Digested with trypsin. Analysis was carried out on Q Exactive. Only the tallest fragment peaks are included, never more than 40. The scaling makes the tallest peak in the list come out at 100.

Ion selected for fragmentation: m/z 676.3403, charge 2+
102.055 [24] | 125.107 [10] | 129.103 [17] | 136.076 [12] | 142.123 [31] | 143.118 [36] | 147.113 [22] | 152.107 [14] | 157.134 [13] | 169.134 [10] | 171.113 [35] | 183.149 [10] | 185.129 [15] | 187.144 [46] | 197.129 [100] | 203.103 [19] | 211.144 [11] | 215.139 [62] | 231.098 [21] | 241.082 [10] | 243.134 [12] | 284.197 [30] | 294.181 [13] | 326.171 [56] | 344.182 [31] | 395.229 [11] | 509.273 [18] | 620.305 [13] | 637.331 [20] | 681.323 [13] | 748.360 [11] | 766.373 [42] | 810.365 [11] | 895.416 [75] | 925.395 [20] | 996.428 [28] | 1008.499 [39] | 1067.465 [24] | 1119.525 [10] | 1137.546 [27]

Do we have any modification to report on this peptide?
No, none.

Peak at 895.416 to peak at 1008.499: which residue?
They sit 113.083 apart, and that matches leucine or isoleucine (L/I) (residue mass 113.084).

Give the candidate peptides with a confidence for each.
LTEIEEQNTFK
Chance of being right: 0.99

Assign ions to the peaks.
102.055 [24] immonium E | 125.107 [10] ? | 129.103 [17] y1-H2O | 136.076 [12] ? | 142.123 [31] ? | 143.118 [36] ? | 147.113 [22] y1 | 152.107 [14] ? | 157.134 [13] ? | 169.134 [10] ? | 171.113 [35] ? | 183.149 [10] ? | 185.129 [15] ? | 187.144 [46] a2 | 197.129 [100] b2-H2O | 203.103 [19] internal TE-CO | 211.144 [11] ? | 215.139 [62] b2 | 231.098 [21] internal TE | 241.082 [10] ? | 243.134 [12] internal EI | 284.197 [30] ? | 294.181 [13] y2 | 326.171 [56] b3-H2O | 344.182 [31] b3 | 395.229 [11] y3 | 509.273 [18] y4 | 620.305 [13] y5-NH3 | 637.331 [20] y5 | 681.323 [13] ? | 748.360 [11] y6-H2O | 766.373 [42] y6 | 810.365 [11] ? | 895.416 [75] y7 | 925.395 [20] ? | 996.428 [28] ? | 1008.499 [39] y8 | 1067.465 [24] ? | 1119.525 [10] y9-H2O | 1137.546 [27] y9

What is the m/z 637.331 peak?
m/z 637.331 is identified as y5, representing the last 5 residues (QNTFK), charge 1+.

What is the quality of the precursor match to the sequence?
Computed m/z 676.3406, giving -0.5 ppm error.

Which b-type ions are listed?
b2 and b3.